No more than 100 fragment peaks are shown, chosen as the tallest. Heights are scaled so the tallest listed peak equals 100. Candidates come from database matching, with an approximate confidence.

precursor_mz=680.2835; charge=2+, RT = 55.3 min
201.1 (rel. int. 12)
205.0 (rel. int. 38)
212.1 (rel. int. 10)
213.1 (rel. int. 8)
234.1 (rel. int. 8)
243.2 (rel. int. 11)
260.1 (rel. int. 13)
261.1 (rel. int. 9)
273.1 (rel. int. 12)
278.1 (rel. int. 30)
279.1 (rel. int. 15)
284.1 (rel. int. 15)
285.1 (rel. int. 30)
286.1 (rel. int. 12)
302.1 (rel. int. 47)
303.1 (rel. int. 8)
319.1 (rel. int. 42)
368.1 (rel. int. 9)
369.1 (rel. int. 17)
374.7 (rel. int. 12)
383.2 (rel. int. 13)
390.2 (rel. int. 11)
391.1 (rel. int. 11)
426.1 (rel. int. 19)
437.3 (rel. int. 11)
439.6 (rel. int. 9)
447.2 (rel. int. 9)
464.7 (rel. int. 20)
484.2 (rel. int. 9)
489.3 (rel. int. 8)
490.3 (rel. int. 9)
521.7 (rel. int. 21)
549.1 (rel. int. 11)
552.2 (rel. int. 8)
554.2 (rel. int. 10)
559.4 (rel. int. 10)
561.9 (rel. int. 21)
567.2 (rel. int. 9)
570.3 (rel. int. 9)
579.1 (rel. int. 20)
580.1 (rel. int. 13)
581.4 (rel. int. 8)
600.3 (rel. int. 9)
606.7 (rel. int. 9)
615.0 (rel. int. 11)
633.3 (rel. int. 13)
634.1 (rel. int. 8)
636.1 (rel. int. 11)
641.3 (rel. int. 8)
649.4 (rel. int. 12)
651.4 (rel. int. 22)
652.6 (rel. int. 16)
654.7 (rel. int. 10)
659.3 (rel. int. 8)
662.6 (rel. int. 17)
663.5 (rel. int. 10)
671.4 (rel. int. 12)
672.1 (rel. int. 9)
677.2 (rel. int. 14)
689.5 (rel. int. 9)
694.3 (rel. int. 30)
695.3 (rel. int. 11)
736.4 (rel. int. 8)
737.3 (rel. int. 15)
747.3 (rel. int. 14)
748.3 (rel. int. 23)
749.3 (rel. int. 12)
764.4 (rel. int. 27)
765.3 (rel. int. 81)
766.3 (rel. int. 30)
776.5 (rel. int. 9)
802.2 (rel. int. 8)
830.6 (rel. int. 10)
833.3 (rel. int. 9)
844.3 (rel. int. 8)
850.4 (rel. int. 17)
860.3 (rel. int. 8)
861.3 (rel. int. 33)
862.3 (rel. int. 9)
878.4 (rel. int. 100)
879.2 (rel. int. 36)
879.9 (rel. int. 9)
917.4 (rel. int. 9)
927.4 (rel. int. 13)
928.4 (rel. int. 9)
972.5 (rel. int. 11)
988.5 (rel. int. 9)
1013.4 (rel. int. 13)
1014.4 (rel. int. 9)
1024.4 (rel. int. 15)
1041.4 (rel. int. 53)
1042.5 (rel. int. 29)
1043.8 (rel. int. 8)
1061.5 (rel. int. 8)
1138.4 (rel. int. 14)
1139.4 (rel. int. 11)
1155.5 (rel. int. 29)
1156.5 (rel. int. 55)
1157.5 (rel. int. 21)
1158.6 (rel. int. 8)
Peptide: NPDDHDALYNW
ID confidence: 0.99
Formula: C60H78N16O21
Precursor error: -0.2 ppm
Explained intensity: 44%
Bonds covered: 7 of 10
Observed mass: 1358.552 Da
Peptide ends: one end was not made by the enzyme
Stretches of unproven order: N1-P2, D3-H5
Peak annotations: [(878.4, "b8"), (765.3, "b7"), (1041.4, "b9"), (302.1, "y2-NH3"), (319.1, "y2"), (205.0, "y1"), (879.2, "b8 13C"), (861.3, "b8-NH3"), (766.3, "b7 13C"), (694.3, "b6"), (1042.5, "b9 13C"), (1155.5, "b10"), (764.4, "y6-NH3"), (748.3, "b7-NH3"), (579.1, "b5"), (1024.4, "b9-NH3"), (677.2, "b6-NH3"), (1138.4, "b10-NH3"), (671.4, "precursor-H2O++"), (749.3, "b7-NH3 13C"), (1139.4, "b10-NH3 13C"), (695.3, "b6 13C"), (212.1, "b2"), (862.3, "b8-NH3 13C"), (860.3, "b8-H2O")]

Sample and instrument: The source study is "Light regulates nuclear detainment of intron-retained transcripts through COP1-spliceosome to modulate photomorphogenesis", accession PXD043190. This one is from Arabidopsis thaliana. enzyme=trypsin. Which instrument and fragmentation? Orbitrap Fusion and HCD. Fragment m/z values are accurate only to about 0.5.